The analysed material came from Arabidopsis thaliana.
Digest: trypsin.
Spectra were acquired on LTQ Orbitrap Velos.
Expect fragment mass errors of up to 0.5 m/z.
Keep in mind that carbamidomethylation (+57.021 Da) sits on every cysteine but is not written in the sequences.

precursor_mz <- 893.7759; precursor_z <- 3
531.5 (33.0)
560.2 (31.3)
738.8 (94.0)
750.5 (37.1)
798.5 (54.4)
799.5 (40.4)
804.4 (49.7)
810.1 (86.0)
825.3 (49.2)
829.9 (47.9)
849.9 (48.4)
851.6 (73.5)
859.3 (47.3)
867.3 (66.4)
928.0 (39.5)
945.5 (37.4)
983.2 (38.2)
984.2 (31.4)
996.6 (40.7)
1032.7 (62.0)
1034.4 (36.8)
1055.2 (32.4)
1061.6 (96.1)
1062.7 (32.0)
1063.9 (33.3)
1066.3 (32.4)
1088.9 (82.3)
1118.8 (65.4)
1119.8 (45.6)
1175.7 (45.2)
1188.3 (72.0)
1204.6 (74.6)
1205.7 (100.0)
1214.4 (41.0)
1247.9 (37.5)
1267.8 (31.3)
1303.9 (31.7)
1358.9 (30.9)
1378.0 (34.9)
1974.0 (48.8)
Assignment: [+26.0157]-LLNHFM[+15.9949]AYGDVEEGPLGFDKVTGK - 0.35
Assigned peaks: 851.6 (y8), 1061.6 (y10), 1118.8 (y11), 560.2 (y11^2), 1247.9 (y12), 738.8 (y14^2), 1088.9 (y20^2), 1214.4 (y22^2), 798.5 (b6), 1032.7 (b8), 1204.6 (b10), 1303.9 (b11), 1188.3 (b21^2), 810.1 (b14^2 or y22^3), 1062.7 (y10 M+1), 1119.8 (y11 M+1)